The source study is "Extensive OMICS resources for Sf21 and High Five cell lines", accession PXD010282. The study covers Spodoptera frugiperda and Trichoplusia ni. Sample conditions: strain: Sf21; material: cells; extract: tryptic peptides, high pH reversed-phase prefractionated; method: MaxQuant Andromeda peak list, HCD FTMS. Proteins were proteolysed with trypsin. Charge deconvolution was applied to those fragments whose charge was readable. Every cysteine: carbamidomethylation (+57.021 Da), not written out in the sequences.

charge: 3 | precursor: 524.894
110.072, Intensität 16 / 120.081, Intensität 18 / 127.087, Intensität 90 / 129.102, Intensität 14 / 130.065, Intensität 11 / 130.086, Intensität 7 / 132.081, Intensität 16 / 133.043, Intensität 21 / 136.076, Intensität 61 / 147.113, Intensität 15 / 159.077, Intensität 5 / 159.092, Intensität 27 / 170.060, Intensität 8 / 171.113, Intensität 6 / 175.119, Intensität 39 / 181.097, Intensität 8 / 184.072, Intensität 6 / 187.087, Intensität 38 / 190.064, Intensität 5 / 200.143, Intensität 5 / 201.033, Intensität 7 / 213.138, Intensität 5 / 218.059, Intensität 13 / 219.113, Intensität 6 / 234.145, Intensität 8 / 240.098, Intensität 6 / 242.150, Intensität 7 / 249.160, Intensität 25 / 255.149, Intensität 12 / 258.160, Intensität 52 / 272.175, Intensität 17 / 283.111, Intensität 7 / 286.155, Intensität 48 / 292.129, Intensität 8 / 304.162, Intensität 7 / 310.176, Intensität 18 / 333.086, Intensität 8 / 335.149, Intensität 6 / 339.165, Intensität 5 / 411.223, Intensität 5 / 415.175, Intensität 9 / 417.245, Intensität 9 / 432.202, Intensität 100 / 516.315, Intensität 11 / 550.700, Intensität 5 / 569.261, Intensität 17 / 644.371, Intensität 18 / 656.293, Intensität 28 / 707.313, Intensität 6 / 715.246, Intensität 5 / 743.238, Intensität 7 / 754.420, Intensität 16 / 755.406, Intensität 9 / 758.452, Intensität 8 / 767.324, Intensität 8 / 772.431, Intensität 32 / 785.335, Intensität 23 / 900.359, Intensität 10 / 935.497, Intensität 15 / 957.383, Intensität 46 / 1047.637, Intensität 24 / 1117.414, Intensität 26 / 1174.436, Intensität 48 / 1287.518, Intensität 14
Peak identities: 175.119 [y1] | 335.149 [y2] | 432.202 [y3] | 569.261 [y4] | 656.293 [y5] | 785.335 [y6] | 900.359 [y7] | 957.383 [y8] | 1117.414 [y9] | 1174.436 [y10] | 1287.518 [y11] | 286.155 [b2] | 415.175 [y3-NH3] | 767.324 [y6-H2O] | 550.700 [y9-NH3 2+] | 258.160 [a2] | 171.113 [int(LG)] | 190.064 [int(GC-CO)] | 218.059 [int(GC)] | 333.086 [int(CGD)] | 110.072 [immonium H] | 133.043 [immonium C(cam)] | 159.092 [immonium W]
First choice: VWLGCGDESHPCR
Match probability: 98%
Mods: only the fixed ones
Elemental formula: C65H97N21O21S2
Calculated monoisotopic mass: 1571.6609 Da
Backbone bonds with an ion: 11 of 12
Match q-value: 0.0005